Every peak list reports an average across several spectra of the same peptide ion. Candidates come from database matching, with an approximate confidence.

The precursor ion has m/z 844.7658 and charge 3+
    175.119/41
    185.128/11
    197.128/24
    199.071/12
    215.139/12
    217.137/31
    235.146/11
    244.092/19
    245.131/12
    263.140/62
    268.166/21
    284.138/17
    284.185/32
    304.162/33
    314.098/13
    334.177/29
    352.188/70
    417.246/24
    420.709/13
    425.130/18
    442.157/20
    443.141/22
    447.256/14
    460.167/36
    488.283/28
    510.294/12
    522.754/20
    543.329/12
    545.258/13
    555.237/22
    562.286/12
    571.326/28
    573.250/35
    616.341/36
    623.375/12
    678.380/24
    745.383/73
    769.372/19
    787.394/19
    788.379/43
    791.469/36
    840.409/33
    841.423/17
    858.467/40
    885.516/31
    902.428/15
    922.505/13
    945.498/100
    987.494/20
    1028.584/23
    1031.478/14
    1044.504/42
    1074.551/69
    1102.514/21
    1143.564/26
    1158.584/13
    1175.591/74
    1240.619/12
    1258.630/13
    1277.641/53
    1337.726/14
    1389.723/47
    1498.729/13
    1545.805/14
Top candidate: QDSEIPVAFGVLTTESIEQAIER (confidence 0.99)
Bond coverage: 18 of 22 | From protein: 6,7-dimethyl-8-ribityllumazine synthase (ribE, P61714) | Order not shown by the fragments: Q1-D2, S3-E4, P6-V7, L12-T13
Explained peaks:
- 175.119: y1
- 185.128: AI internal
- 197.128: PV internal
- 215.139: LT internal
- 244.092: b2
- 268.166: PVA internal
- 304.162: y2
- 314.098: b3-NH3
- 417.246: y3
- 442.157: b4-H2O
- 443.141: b4-NH3
- 460.167: b4
- 488.283: y4
- 545.258: a5
- 555.237: b5-H2O
- 571.326: PVAFGV internal
- 573.250: b5
- 616.341: y5
- 745.383: y6
- 769.372: b7
- 840.409: b8
- 841.423: b8 M+1
- 858.467: y7
- 945.498: y8
- 1044.504: b10
- 1074.551: y9
- 1143.564: b11
- 1175.591: y10
- 1258.630: y11-H2O
- 1389.723: y12
- 1545.805: y14

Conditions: This one is from Escherichia coli. Spectra were acquired by HCD fragmentation.